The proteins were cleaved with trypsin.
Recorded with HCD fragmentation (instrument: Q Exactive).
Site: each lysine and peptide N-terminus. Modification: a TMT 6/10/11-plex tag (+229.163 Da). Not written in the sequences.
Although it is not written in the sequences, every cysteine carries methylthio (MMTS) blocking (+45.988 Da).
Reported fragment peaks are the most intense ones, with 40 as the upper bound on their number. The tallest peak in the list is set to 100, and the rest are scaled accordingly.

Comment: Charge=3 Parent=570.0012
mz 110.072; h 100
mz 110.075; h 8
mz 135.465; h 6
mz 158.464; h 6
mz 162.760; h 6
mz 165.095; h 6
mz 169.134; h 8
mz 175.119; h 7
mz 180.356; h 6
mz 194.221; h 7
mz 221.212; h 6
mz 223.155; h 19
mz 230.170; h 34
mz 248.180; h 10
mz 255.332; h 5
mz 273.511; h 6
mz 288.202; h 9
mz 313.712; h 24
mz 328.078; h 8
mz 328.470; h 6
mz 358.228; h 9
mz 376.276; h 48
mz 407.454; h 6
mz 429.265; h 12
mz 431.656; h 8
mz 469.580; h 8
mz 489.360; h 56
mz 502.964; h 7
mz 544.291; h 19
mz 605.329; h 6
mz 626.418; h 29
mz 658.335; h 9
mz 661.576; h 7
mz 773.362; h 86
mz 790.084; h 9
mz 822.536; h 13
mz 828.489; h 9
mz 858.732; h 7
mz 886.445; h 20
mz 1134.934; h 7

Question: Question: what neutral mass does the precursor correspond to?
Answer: The calculation (m/z − 1.00728) × 3 returns 1706.982 Da.

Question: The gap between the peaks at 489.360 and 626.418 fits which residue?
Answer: For a gap of 137.058, the match is histidine (H), with residue mass 137.059.

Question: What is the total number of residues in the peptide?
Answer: 11 residues long.

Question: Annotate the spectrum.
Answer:
376.28 y1 +K
489.36 y2 +L
626.42 y3 +H
313.71 y3++
822.54 y5 +PV
358.23 b1 +Q
429.27 b2 +A
544.29 b3 +D
658.34 b4 +N
773.36 b5 +D
886.45 b6 +L
110.07 H immonium
230.17 whole tag

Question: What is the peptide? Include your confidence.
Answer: QADNDLPVHLK
Match probability: 99%

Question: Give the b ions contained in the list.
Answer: b1, b2, b3, b4, b5 and b6.

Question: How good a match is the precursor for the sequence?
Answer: The calculated m/z is 569.9980, so the error is +5.6 ppm.

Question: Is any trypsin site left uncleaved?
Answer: Zero missed sites.

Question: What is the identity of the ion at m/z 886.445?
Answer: Peak m/z 886.445 -> b6: the first 6 residues (QADNDL), charge 1+.